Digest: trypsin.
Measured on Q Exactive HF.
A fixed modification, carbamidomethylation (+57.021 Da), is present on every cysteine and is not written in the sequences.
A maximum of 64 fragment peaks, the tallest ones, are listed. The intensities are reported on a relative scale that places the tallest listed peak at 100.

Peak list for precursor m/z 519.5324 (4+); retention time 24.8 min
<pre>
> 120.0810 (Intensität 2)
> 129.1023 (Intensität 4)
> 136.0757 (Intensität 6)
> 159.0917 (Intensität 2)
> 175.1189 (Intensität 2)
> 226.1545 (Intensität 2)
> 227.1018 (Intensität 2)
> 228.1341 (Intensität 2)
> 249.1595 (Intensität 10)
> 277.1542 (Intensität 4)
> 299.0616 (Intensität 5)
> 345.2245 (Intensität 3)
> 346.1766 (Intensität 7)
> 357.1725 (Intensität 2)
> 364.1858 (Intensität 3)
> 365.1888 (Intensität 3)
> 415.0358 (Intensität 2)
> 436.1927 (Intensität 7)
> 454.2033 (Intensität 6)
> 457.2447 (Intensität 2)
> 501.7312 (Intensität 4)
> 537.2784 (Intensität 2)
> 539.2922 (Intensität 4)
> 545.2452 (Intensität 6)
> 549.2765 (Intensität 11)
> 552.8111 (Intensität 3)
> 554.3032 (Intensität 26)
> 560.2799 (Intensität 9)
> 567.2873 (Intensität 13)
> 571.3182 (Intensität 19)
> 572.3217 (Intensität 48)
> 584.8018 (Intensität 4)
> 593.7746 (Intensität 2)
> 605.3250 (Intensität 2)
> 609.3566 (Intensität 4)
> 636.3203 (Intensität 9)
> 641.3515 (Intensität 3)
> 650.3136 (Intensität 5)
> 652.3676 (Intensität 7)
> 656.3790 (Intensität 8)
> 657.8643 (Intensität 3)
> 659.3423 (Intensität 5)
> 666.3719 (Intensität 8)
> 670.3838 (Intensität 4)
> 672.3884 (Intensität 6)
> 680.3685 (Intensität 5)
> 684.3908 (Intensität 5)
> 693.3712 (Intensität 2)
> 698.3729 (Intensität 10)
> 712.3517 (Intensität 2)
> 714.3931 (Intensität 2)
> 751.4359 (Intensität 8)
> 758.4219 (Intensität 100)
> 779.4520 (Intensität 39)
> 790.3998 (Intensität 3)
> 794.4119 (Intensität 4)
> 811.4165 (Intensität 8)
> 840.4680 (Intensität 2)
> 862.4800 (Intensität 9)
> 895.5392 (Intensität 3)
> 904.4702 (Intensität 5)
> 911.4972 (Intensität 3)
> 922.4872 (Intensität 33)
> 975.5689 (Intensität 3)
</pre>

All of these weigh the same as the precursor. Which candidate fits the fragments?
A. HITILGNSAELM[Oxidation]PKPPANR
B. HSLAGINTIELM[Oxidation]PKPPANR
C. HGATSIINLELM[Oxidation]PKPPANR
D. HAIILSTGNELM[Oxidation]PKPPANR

C fits best.

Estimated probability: 0.99
Peak labels: y1 (175.1189); y6+++ (228.1341); b5-H2O (436.1927); b5 (454.2033); y4 (457.2447); y5-NH3 (537.2784); a6 (539.2922); b6-H2O (549.2765); y10-CH4SO++ (552.8111); y5 (554.3032); b6 (567.2873); y10++ (584.8018); y11-CH4SO++ (609.3566); y11++ (641.3515); y12-CH4SO++ (666.3719); b7 (680.3685); y12++ (698.3729); y7 (779.4520); b8 (794.4119); y9-CH4SO (975.5689)